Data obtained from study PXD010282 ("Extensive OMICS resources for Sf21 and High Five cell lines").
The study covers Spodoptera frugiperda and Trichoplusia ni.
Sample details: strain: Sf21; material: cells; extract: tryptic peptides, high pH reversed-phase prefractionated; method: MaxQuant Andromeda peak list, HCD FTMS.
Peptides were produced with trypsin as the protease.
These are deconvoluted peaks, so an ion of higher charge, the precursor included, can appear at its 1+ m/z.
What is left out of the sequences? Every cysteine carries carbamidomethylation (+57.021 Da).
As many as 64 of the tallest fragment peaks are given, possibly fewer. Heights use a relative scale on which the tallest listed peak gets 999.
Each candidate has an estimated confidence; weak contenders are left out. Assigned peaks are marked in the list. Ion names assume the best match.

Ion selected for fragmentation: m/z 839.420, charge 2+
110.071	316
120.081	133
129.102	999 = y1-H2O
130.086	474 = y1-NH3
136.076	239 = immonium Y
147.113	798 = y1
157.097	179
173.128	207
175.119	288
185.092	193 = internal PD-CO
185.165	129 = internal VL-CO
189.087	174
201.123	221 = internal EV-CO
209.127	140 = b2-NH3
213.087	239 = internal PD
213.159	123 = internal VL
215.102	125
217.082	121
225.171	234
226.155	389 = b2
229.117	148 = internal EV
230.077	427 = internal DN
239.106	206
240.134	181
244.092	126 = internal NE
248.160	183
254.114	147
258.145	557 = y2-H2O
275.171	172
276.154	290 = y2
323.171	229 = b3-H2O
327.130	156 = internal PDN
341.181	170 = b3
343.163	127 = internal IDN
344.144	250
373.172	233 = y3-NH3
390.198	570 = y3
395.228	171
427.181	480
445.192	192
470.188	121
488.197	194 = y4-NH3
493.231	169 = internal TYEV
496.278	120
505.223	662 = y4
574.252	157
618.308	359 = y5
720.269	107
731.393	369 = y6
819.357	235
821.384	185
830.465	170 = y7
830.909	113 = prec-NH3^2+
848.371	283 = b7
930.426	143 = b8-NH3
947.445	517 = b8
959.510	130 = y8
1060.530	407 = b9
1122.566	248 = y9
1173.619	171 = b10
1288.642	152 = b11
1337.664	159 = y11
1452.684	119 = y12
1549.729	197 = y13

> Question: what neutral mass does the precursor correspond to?
1676.825 Da, which is the difference m/z − 1.00728 multiplied by 2.

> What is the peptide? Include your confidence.
KPDNTYEVLIDNEK (confident, 99%)

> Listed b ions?
b2, b3, b7, b8, b9, b10 and b11.

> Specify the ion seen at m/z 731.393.
m/z 731.393 is assigned as y6, that is, the last 6 residues (LIDNEK), charge 1+.

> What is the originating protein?
Calreticulin (LOC118281274, A0A2H1WNA6, Spodoptera frugiperda), residues 177 to 190 (other genes whose proteins hold it: 1).